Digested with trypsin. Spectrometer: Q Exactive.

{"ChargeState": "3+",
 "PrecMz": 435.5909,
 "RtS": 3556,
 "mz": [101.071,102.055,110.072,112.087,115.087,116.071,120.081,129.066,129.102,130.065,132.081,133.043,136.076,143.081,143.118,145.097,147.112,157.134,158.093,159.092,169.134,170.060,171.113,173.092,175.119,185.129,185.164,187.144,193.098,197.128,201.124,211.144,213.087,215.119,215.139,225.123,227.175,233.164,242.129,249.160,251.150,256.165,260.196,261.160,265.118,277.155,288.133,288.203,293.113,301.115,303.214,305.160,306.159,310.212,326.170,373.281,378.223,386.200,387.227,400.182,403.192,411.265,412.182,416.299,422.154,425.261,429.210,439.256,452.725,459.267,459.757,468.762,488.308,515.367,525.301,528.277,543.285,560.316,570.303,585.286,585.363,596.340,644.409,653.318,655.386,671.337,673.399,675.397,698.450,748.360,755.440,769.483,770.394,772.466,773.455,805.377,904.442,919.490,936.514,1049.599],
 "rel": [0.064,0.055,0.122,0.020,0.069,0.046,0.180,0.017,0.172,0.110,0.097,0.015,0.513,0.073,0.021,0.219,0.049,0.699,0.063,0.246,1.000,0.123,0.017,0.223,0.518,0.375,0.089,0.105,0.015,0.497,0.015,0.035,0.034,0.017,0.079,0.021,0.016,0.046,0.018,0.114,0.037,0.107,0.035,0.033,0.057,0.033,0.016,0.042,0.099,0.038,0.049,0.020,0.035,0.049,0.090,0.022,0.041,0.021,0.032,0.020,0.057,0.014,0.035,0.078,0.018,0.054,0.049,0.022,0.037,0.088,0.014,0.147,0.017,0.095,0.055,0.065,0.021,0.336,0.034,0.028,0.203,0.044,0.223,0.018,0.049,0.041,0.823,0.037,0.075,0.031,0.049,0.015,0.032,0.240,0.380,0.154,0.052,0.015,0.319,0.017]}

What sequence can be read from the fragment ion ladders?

With m/z 435.5909 and charge 3+, the precursor has a neutral mass of 1303.751 Da.

For the y series, read from the C-terminus and start from water plus a proton (19.018):
y1 175.119: +156.101 = R
y2 303.214: +128.095 = K
y3 416.299: +113.085 = L/I
y4 515.367: +99.068 = V
y5 644.409: +129.042 = E
y6 773.455: +129.046 = E
y7 936.514: +163.059 = Y
y8 1049.599: +113.085 = L/I
Spacing between the final y ion and MH+: 255.16 = a mass that would fit R + V

Reading from the N-terminal end, the b series starts at a proton (1.007):
b2 185.129: +184.122 = a mass that would fit A + L/I
b3 256.165: +71.036 = A

Combined: <gap 184.122>ALYEEVLKR. These steps give only the mass of each gap. Read L as L or I.

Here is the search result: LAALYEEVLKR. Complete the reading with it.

The gap of 184.122 is LA, calculated 184.121.
Total: 1303.750 Da calculated, 1303.751 Da from the precursor.

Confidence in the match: 99%
Peak labels: 157.134: a2, 175.119: y1, 136.076: Imm-Y, 773.455: y6, 185.129: b2, 936.514: y7, 644.409: y5, 468.762: y7^2+, 256.165: b3, 515.367: y4, 416.299: y3, 158.093: y1-NH3, 525.301: y8^2+, 102.055: Imm-E, 303.214: y2, 755.440: y6-H2O, 596.340: y10^2+, 378.223: y6-H2O^2+, 387.227: y6^2+, 112.087: Imm-R-NH3, 422.154: internal-YEE, 1049.599: y8, 919.490: y7-NH3, 459.757: y7-H2O^2+